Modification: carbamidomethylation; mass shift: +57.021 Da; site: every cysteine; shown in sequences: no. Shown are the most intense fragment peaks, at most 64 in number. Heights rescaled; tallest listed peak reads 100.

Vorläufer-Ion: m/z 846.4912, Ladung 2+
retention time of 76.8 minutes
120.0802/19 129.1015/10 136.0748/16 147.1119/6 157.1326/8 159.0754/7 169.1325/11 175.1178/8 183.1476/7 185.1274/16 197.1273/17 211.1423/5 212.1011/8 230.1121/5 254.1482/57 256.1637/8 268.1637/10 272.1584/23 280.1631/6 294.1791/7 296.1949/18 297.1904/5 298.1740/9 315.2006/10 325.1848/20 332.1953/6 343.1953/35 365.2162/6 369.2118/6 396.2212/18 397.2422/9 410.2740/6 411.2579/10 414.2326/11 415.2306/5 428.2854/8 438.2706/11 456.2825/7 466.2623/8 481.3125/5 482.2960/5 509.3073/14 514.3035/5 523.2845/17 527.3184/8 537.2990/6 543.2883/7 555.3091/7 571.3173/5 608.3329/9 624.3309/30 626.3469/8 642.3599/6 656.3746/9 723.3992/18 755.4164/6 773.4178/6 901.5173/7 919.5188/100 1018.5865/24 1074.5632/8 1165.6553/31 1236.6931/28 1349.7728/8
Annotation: y1 +K at 147.11 | y2 +F at 294.18 | y3 +A at 365.22 | y4 +T at 466.26 | y5 +G at 523.28 | y6 +T at 624.33 | y7 +V at 723.40 | y9 +PV at 919.52 | y10 +V at 1018.59 | y11 +F at 1165.66 | y12 +A at 1236.69 | y13 +L at 1349.77 | b2 +GT at 159.08 | b3 +L at 272.16 | b4 +A at 343.20 | b5 +L at 456.28 | b6 +A at 527.32 | y1-18 at 129.10 | b3-18 at 254.15 | b4-18 at 325.18 | b5-18 at 438.27 | b6-18 at 509.31 | b7-18 at 656.37 | a4 at 315.20 | a5 at 428.29 | internal LA-28 at 157.13 | internal VP-28 at 169.13 | internal LA at 185.13 | internal VP at 197.13 | internal GTA-18 at 212.10 | internal GTA at 230.11 | internal ALA at 256.16 | internal VPV at 296.19 | internal LAF at 332.20 | internal PVVT at 397.24 | internal AFVP at 415.23 | internal PVVTGT at 555.31 | immonium F at 120.08
Peptide: GTLALAFVPVVTGTAFK - very strong, 99%
Mods: none | Elemental formula: C81H130N18O21 | Calculated monoisotopic mass: 1690.9658 Da | Cleavages seen: 14 of 16 | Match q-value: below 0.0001 | Taxon: Phaeodactylum tricornutum | Measured neutral mass: 1690.968 Da

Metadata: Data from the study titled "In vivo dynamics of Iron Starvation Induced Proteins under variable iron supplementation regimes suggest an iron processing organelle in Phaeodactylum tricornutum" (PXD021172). The sample was taken from Phaeodactylum tricornutum. The sample: material: cells. Protease for the digest: trypsin. The experiment used Q Exactive Plus as its mass spectrometer.